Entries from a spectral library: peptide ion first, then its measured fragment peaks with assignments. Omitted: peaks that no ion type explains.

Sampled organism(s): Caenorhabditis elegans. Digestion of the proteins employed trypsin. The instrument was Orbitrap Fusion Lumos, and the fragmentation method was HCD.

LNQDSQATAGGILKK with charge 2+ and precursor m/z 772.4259
```text
228.135 | 67 = b2+
275.206 | 36 = y2+
358.138 | 36 = internal NQD
388.295 | 39 = y3+
615.419 | 50 = y6+
686.468 | 39 = y7+
787.513 | 59 = y8+
858.543 | 75 = y9+
1073.632 | 73 = y11+
1188.660 | 100 = y12+
```
Confidence: 0.99

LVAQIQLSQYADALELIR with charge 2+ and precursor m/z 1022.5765
```text
136.075 | 8 = imm Y
175.119 | 21 = y1+
185.166 | 30 = a2+
200.103 | 31 = internal AQ
213.161 | 40 = b2+
242.151 | 20 = internal QI
284.198 | 11 = b3+
313.188 | 22 = internal AQI
412.257 | 40 = b4+
525.344 | 22 = b5+
714.455 | 71 = y6+
829.487 | 22 = y7+
900.512 | 34 = y8+
1063.582 | 39 = y9+
1278.671 | 100 = y11+
1391.759 | 47 = y12+
1392.757 | 70 = y12+ iso1
1502.785 | 28 = y13-NH3+
1519.811 | 72 = y13+
1520.815 | 75 = y13+ iso1
1632.902 | 24 = y14+
1633.892 | 40 = y14+ iso1
```
Confidence: 0.99